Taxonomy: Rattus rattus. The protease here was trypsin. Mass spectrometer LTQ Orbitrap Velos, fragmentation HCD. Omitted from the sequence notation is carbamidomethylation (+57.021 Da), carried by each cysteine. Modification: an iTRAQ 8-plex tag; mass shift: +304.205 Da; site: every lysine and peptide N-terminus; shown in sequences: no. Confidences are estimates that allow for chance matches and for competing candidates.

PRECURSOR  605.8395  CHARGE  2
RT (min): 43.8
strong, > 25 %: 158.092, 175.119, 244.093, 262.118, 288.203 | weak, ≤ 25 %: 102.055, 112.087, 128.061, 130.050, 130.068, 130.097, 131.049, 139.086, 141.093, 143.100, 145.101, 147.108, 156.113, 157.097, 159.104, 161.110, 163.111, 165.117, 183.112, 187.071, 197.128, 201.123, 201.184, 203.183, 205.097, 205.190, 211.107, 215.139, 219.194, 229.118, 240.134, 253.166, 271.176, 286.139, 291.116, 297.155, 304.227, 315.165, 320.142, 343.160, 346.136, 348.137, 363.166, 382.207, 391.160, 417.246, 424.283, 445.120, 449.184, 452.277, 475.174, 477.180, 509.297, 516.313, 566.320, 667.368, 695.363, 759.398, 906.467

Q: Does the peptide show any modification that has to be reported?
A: No modification to report.

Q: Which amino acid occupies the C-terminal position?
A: Arginine (R).

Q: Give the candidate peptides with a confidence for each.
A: FGGEVELR
Match probability: 0.99

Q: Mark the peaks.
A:
E immonium: 102.055
R-NH3 immonium: 112.087
y1-NH3: 158.092
y1: 175.119
internal-GGE: 244.093
y2-NH3: 271.176
internal-GEV: 286.139
y2: 288.203
internal-GGEV: 343.160
y3: 417.246
a1: 424.283
b1: 452.277
b2: 509.297
y4: 516.313
b3: 566.320
a4: 667.368
b4: 695.363
y7: 759.398

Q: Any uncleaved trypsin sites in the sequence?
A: No site was missed.

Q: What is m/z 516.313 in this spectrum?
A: m/z 516.313, ion y4, the last 4 residues (VELR), charge 1+.

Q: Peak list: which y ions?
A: y1, y2, y3, y4 and y7.

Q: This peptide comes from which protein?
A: Ribose-5-phosphate isomerase (Rpia, D4A7L6, Rattus norvegicus), residues 226 to 233.